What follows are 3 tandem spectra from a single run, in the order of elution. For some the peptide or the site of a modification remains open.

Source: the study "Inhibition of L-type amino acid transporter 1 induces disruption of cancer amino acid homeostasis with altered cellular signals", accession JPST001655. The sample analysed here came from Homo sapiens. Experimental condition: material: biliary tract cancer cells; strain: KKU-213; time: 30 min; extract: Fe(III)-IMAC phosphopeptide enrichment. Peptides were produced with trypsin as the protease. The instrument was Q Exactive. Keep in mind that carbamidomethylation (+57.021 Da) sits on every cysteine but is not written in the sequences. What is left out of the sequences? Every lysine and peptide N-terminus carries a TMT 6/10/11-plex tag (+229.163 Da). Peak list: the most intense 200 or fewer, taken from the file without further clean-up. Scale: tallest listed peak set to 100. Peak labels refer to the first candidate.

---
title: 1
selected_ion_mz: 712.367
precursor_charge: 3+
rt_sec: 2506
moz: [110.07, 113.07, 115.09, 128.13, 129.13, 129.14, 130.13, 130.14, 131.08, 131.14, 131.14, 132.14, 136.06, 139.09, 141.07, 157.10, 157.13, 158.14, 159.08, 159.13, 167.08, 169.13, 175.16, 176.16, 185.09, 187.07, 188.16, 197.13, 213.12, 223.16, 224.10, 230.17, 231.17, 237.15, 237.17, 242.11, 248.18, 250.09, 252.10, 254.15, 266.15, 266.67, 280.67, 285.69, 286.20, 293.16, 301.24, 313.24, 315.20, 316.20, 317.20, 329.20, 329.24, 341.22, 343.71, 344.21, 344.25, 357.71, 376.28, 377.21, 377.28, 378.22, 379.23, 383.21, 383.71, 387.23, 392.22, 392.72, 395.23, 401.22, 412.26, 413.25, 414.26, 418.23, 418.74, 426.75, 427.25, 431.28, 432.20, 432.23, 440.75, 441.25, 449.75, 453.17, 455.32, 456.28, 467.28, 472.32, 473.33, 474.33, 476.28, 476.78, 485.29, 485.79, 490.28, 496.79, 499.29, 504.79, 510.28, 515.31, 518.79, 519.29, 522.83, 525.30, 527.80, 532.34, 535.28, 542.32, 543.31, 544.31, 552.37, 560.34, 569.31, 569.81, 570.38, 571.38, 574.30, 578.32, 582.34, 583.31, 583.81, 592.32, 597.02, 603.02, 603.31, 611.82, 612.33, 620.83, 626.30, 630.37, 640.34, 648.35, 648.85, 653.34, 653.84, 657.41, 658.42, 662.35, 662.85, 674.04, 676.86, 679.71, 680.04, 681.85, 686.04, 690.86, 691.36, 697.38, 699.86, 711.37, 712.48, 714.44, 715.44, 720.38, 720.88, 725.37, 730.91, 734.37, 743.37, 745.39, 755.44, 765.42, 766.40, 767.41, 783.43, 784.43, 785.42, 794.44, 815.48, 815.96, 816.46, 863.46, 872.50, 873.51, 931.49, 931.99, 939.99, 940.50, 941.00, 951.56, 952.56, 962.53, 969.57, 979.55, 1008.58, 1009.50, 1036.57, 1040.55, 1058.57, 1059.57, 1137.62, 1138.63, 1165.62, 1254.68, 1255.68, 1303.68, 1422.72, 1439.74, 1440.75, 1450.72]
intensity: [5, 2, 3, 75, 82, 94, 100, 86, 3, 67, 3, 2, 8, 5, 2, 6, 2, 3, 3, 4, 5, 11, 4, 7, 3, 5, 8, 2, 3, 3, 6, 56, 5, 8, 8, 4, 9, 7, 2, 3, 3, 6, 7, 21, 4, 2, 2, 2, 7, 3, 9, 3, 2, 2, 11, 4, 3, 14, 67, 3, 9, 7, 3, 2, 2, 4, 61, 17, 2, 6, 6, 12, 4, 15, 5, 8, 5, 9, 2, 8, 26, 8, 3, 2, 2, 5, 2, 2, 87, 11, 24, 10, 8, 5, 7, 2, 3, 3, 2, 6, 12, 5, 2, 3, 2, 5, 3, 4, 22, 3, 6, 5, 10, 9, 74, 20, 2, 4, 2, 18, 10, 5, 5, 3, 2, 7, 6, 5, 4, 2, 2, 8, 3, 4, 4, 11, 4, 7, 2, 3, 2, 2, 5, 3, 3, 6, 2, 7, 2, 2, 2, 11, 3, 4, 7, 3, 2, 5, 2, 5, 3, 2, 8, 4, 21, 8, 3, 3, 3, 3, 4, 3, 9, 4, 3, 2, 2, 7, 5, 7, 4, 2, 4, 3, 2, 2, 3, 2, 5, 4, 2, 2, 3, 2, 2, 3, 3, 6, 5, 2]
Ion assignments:
| m/z | ion |
|---|---|
| 376.28 | y1 +K |
| 473.33 | y2 +P |
| 237.17 | y2++ |
| 570.38 | y3 +P |
| 285.69 | y3++ |
| 657.41 | y4 +S |
| 714.44 | y5 +G |
| 815.48 | y6 +T |
| 872.50 | y7 +G |
| 1058.57 | y9 +GE |
| 1254.68 | y11 +PV |
| 317.20 | b1 +S |
| 237.15 | b2++ +R |
| 560.34 | b3 +S |
| 280.67 | b3++ |
| 329.20 | b4++ +P |
| 357.71 | b5++ +G |
| 455.32 | y2-H2O |
| 552.37 | y3-H2O |
| 456.28 | b2-NH3 |
| 542.32 | b3-H2O |
| 543.31 | b3-NH3 |
| 697.38 | b5-NH3 |
| 783.43 | b6-H3PO4 |
| 392.22 | b6-H3PO4++ |
| 432.20 | b6-H2O++ |
| 440.75 | b7-H3PO4++ |
| 979.55 | b8-H3PO4 |
| 490.28 | b8-H3PO4++ |
| 1036.57 | b9-H3PO4 |
| 518.79 | b9-H3PO4++ |
| 1165.62 | b10-H3PO4 |
| 583.31 | b10-H3PO4++ |
| 611.82 | b11-H3PO4++ |
| 662.35 | b12-H3PO4++ |
| 690.86 | b13-H3PO4++ |
| 734.37 | b14-H3PO4++ |
| 532.34 | a3 |
| 679.71 | prec-H3PO4+++ |
| 131.08 | int(GT-CO) |
| 141.07 | int(GT-H2O) |
| 157.10 | int(VG) |
| 159.08 | int(GT) |
| 167.08 | int(SP-H2O) |
| 169.13 | int(PV-CO) |
| 185.09 | int(SP) |
| 187.07 | int(GE) |
| 197.13 | int(PV) |
| 224.10 | int(SPG-H2O) |
| 242.11 | int(SPG) |
| 254.15 | int(PVG) |
| 230.17 | intact tag |
| 128.13 | reporter ion |
| 129.13 | reporter ion |
| 129.14 | reporter ion |
| 130.13 | reporter ion |
| 130.14 | reporter ion |
| 131.14 | reporter ion |
| 131.14 | reporter ion |
| 132.14 | reporter ion isotope |
| 231.17 | intact tag isotope |
| 286.20 | y3++ isotope |
| 377.28 | y1 isotope |
| 392.72 | b6-H3PO4++ isotope |
| 441.25 | b7-H3PO4++ isotope |
| 474.33 | y2 isotope |
| 519.29 | b9-H3PO4++ isotope |
| 544.31 | b3-NH3 isotope |
| 571.38 | y3 isotope |
| 583.81 | b10-H3PO4++ isotope |
| 612.33 | b11-H3PO4++ isotope |
| 658.42 | y4 isotope |
| 662.85 | b12-H3PO4++ isotope |
| 680.04 | prec-H3PO4+++ isotope |
| 691.36 | b13-H3PO4++ isotope |
| 715.44 | y5 isotope |
| 784.43 | b6-H3PO4 isotope |
| 873.51 | y7 isotope |
| 1059.57 | y9 isotope |
| 1255.68 | y11 isotope |
Best candidate: SRSPGS(+79.97)PVGEGTGSPPK [99%]

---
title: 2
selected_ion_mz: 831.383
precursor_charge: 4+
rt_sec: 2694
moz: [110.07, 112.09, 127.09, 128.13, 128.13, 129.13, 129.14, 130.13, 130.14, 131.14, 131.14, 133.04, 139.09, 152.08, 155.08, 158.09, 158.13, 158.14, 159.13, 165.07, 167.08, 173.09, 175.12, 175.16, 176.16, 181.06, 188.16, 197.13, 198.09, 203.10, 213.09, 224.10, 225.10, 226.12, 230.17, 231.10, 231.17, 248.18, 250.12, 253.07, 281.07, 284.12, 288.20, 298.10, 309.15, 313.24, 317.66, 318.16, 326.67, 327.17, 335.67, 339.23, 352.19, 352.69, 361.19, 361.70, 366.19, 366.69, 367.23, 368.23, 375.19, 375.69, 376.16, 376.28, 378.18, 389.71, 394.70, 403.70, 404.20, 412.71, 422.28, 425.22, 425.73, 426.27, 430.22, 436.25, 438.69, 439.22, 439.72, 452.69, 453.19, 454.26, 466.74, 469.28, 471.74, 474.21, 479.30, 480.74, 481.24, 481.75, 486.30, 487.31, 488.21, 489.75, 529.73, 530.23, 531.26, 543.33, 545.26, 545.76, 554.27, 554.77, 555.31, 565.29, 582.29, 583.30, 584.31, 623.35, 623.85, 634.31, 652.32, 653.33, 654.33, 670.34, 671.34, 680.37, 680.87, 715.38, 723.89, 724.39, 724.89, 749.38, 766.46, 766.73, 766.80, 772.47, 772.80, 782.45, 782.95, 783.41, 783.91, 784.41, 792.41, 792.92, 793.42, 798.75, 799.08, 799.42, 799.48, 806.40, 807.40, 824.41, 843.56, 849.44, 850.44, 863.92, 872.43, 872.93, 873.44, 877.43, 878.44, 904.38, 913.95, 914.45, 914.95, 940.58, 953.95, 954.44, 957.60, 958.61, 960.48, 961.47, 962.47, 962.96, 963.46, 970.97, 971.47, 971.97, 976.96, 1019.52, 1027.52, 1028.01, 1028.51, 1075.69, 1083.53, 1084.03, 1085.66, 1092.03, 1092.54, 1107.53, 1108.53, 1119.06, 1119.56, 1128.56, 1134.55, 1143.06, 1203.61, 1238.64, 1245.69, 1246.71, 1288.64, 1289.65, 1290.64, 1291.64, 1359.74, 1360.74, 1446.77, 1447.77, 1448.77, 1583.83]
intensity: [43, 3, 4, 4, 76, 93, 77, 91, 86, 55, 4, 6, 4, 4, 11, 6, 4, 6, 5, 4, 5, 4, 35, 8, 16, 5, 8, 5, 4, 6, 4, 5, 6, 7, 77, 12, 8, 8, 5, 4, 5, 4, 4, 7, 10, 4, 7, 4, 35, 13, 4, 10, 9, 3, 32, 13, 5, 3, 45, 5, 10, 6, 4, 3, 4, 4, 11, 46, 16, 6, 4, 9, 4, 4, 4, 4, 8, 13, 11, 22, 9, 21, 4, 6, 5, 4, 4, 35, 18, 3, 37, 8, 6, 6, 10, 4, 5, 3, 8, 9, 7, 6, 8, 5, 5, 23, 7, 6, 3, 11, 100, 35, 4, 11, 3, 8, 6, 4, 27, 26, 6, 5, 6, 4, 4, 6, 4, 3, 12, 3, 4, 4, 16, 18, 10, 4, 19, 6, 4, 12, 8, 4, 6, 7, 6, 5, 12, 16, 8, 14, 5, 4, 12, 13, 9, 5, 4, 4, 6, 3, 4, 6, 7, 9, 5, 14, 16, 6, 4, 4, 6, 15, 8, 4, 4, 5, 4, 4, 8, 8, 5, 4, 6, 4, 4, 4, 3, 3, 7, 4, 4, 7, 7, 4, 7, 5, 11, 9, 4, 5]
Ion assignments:
| m/z | ion |
|---|---|
| 175.12 | y1 +R |
| 288.20 | y2 +L |
| 486.30 | y4 +PT |
| 843.56 | y5 +K |
| 422.28 | y5++ |
| 957.60 | y6 +N |
| 479.30 | y6++ |
| 1085.66 | y7 +Q |
| 543.33 | y7++ |
| 1245.69 | y8 +C |
| 623.35 | y8++ |
| 1359.74 | y9 +N |
| 680.37 | y9++ |
| 1446.77 | y10 +S |
| 723.89 | y10++ |
| 1583.83 | y11 +H |
| 792.41 | y11++ |
| 872.43 | y12++ +C |
| 367.23 | b1 +H |
| 454.26 | b2 +S |
| 583.30 | b3 +E |
| 904.38 | b6 +S(+79.97)PG |
| 452.69 | b6++ |
| 488.21 | b7++ +A |
| 158.09 | y1-NH3 |
| 469.28 | y4-NH3 |
| 940.58 | y6-NH3 |
| 715.38 | y10-NH3++ |
| 783.41 | y11-H2O++ |
| 783.91 | y11-NH3++ |
| 863.92 | y12-NH3++ |
| 436.25 | b2-H2O |
| 565.29 | b3-H2O |
| 652.32 | b4-H3PO4 |
| 326.67 | b4-H3PO4++ |
| 749.38 | b5-H3PO4 |
| 375.19 | b5-H3PO4++ |
| 806.40 | b6-H3PO4 |
| 403.70 | b6-H3PO4++ |
| 877.43 | b7-H3PO4 |
| 439.22 | b7-H3PO4++ |
| 489.75 | b8-H3PO4++ |
| 529.73 | b8-H2O++ |
| 1107.53 | b9-H3PO4 |
| 554.27 | b9-H3PO4++ |
| 339.23 | a1 |
| 426.27 | a2 |
| 555.31 | a3 |
| 127.09 | int(PG-CO) |
| 155.08 | int(PG) |
| 173.09 | int(AT) |
| 203.10 | int(TE-CO) |
| 213.09 | int(TE-H2O) |
| 225.10 | int(HS) |
| 226.12 | int(PGA) |
| 231.10 | int(TE) |
| 298.10 | int(CH) |
| 327.17 | int(PGAT) |
| 110.07 | imm(H) |
| 112.09 | imm(R-NH3) |
| 133.04 | imm(C(cam)) |
| 230.17 | intact tag |
| 128.13 | reporter ion |
| 128.13 | reporter ion |
| 129.13 | reporter ion |
| 129.14 | reporter ion |
| 130.13 | reporter ion |
| 130.14 | reporter ion |
| 131.14 | reporter ion |
| 131.14 | reporter ion |
| 231.17 | intact tag isotope |
| 368.23 | b1 isotope |
| 375.69 | b5-H3PO4++ isotope |
| 404.20 | b6-H3PO4++ isotope |
| 439.72 | b7-H3PO4++ isotope |
| 453.19 | b6++ isotope |
| 487.31 | y4 isotope |
| 530.23 | b8-H2O++ isotope |
| 554.77 | b9-H3PO4++ isotope |
| 584.31 | b3 isotope |
| 623.85 | y8++ isotope |
| 653.33 | b4-H3PO4 isotope |
| 654.33 | b4-H3PO4 2nd isotope |
| 680.87 | y9++ isotope |
| 724.39 | y10++ isotope |
| 724.89 | y10++ 2nd isotope |
| 784.41 | y11-NH3++ isotope |
| 792.92 | y11++ isotope |
| 793.42 | y11++ 2nd isotope |
| 807.40 | b6-H3PO4 isotope |
| 872.93 | y12++ isotope |
| 873.44 | y12++ 2nd isotope |
| 878.44 | b7-H3PO4 isotope |
| 958.61 | y6 isotope |
| 1108.53 | b9-H3PO4 isotope |
| 1360.74 | y9 isotope |
| 1447.77 | y10 isotope |
| 1448.77 | y10 2nd isotope |
Best candidate: HSES(+79.97)PGATELNM(+15.99)CHSNCQNKPTLR [99%]

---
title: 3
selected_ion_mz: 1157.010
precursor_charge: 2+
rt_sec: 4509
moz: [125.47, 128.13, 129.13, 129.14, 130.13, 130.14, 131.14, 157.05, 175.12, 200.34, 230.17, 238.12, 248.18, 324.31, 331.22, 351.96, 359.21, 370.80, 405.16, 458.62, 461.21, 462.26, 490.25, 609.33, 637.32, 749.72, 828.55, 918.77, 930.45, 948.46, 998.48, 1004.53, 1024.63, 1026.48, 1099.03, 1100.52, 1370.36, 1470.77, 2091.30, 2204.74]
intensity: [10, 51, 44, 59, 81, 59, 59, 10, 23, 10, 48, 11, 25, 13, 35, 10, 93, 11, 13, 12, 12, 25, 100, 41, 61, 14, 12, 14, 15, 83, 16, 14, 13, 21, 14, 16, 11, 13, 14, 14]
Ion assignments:
| m/z | ion |
|---|---|
| 175.12 | y1 +R |
| 948.46 | y9 |
| 359.21 | b1 +E |
| 490.25 | b2 +M |
| 637.32 | b3 +F |
| 1026.48 | b6 +PYE |
| 405.16 | y3-NH3 |
| 930.45 | y9-H2O |
| 331.22 | a1 |
| 462.26 | a2 |
| 609.33 | a3 |
| 998.48 | a6 |
| 461.21 | int(PYEA) |
| 230.17 | intact tag |
| 128.13 | reporter ion |
| 129.13 | reporter ion |
| 129.14 | reporter ion |
| 130.13 | reporter ion |
| 130.14 | reporter ion |
| 131.14 | reporter ion |
Best candidate: EMFPYEAST(+79.97)PTGISASCR [60%]; or EMFPYEAS(+79.97)TPTGISASCR [30%]
The fragments leave the site open.